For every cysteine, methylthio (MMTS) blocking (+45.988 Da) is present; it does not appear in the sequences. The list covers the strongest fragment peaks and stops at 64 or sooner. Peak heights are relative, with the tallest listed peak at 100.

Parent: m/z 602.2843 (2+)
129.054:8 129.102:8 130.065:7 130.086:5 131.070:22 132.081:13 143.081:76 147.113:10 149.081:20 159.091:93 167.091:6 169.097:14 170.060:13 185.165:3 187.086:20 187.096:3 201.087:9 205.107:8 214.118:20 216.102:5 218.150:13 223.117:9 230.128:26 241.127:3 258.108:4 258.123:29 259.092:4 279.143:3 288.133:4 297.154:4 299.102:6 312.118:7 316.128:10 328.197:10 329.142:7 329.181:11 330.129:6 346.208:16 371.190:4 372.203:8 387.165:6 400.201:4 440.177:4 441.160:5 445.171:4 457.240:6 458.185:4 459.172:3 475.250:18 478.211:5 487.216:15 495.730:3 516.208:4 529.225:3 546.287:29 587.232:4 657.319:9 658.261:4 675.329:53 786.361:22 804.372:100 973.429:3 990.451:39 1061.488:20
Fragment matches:
m/z 804.37: y7
m/z 159.09: Imm-W
m/z 143.08: b2
m/z 675.33: y6
m/z 990.45: y8
m/z 258.12: internal AW
m/z 546.29: y5
m/z 230.13: internal AW-CO
m/z 786.36: y7-H2O
m/z 214.12: b3
m/z 1061.49: y9
m/z 475.25: y4
m/z 346.21: y3
m/z 487.22: y8-NH3 2+
m/z 218.15: y2
m/z 329.18: y3-NH3
m/z 147.11: y1
m/z 316.13: internal WE
m/z 328.20: y3-H2O
m/z 657.32: y6-H2O
m/z 201.09: internal EA
m/z 372.20: a4
m/z 129.10: y1-H2O
m/z 312.12: internal EEA-H2O
m/z 330.13: internal EEA
m/z 387.17: internal AWE
m/z 457.24: y4-H2O
m/z 130.09: y1-NH3
m/z 258.11: internal EQ
m/z 400.20: b4
m/z 458.19: internal EAEQ
m/z 516.21: internal AWEE
m/z 259.09: internal EE
m/z 288.13: internal WE-CO
m/z 445.17: internal WEE
m/z 973.43: y8-NH3
m/z 495.73: y8 2+
m/z 459.17: internal EEAE
Candidate: AAAWEEAEQAK, probability 0.99
Formula: C52H78N14O19 | Error: -2.3 ppm | Explained intensity: 78% | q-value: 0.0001

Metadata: The sample comes from Marchantia polymorpha. Proteins were digested with trypsin. Fragmentation was carried out by HCD, with Orbitrap Exploris 480 as the instrument.